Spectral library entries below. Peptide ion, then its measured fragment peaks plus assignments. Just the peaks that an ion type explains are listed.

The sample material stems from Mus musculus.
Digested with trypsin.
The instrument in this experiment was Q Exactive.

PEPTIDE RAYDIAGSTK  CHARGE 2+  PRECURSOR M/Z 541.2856
84.0815 65 Imm-K-NH3
86.0972 50 Imm-L/I
101.1076 4 Imm-K
112.0872 12 Imm-R-NH3
117.0661 11 internal GS-CO
129.1026 100 y1-H2O
130.0865 44 y1-NH3
136.0760 54 Imm-Y
145.0608 11 internal GS
147.1131 73 y1
230.1504 5 y2-H2O
248.1608 28 y2
335.1925 12 y3
345.6806 7 b6++
374.1956 5 b7++
392.2137 12 y4
463.2499 4 y5
506.2375 48 b4
532.2806 12 p-H2O++
532.7735 12 p-NH3++
576.3363 5 y6
619.3201 23 b5
662.3598 9 a6
690.3516 11 b6
747.3759 25 b7
806.4108 12 a8
817.3941 4 b8-NH3
834.4054 14 b8
907.4615 16 y9-H2O
935.4536 8 b9
Estimated probability: 0.99

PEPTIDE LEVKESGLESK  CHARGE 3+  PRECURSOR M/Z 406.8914
86.0972 100 Imm-L/I
102.0555 10 Imm-E
129.1026 20 y1-H2O
130.0864 5 y1-NH3
147.1132 9 y1
215.1401 2 a2
216.1344 4 y2-H2O
234.1458 6 y2
243.1339 1 b2
363.1883 4 y3
439.2343 2 y8++
553.2916 2 y10++
877.4626 2 y8
Estimated probability: 0.99

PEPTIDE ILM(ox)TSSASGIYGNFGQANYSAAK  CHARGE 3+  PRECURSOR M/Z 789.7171
199.1806 42 a2
216.0985 8 internal ASG
218.1501 17 y2
227.1758 20 b2
258.1452 16 internal SGI
289.1878 8 y3
335.1335 12 internal YGN
374.2096 12 b3
376.2198 51 y4
539.2858 19 y5
653.3225 34 y6
724.3658 67 y7
835.3919 15 y8-NH3
846.3955 13 b9-H2O
852.4255 15 y8
909.4474 100 y9
938.4434 13 y19-NH3++
1056.5120 37 y10
1227.5880 13 y12
Estimated probability: 0.99

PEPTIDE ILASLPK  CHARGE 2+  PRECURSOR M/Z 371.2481
70.0659 11 Imm-P
84.0815 5 Imm-K-NH3
86.0972 100 Imm-L/I
101.1078 1 Imm-K
129.1025 6 y1-H2O
130.0865 2 y1-NH3
147.1131 5 y1
185.1289 1 internal LA
199.1808 16 a2
226.1552 5 y2-H2O
227.1756 3 b2
244.1658 32 y2
254.1497 2 internal LAS-H2O
272.1607 1 internal LAS
357.2501 2 y3
444.2799 1 y4
515.3196 7 y5
628.4027 3 y6
Estimated probability: 0.99